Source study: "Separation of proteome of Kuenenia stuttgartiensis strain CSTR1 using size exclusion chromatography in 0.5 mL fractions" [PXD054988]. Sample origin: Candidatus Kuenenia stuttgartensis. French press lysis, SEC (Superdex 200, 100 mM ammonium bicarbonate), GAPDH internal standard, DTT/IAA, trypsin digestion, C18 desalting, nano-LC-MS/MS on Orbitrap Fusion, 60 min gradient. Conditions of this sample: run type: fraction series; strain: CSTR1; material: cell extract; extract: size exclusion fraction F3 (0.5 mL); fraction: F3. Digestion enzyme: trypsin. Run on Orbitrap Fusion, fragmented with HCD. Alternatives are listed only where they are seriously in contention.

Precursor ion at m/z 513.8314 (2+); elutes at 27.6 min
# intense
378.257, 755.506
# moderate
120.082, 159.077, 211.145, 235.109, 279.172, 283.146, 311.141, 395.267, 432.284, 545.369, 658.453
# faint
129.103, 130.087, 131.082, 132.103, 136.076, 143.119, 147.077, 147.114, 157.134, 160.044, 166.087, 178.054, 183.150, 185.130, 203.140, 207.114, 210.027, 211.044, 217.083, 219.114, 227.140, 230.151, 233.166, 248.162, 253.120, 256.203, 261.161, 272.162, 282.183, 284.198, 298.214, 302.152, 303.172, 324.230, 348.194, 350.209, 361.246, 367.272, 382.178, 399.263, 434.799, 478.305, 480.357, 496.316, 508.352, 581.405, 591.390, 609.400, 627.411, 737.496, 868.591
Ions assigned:
147.114 y1 +K
248.162 y2 +T
361.246 y3 +L
432.284 y4 +A
545.369 y5 +I
658.453 y6 +L
755.506 y7 +P
378.257 y7++
868.591 y8 +L
434.799 y8++
159.077 b2 +SA
272.162 b3 +L
129.103 y1-H2O
130.087 y1-NH3
230.151 y2-H2O
737.496 y7-H2O
131.082 a2
157.134 internal AL-CO
183.150 internal LP-CO
185.130 internal AL
211.145 internal LP
282.183 internal ALP
298.214 internal LIA
324.230 internal LPL
395.267 internal ALPL
399.263 internal IALT
508.352 internal PLIAL
609.400 internal PLIALT
Proposed peptide: SALPLIALTK
ID confidence: secure
Other candidates: none found
Mods: none | Molecular formula: C48H87N11O13 | Mass error: -0.2 ppm | Precursor neutral mass: 1025.648 Da | Specificity: one end was not made by the enzyme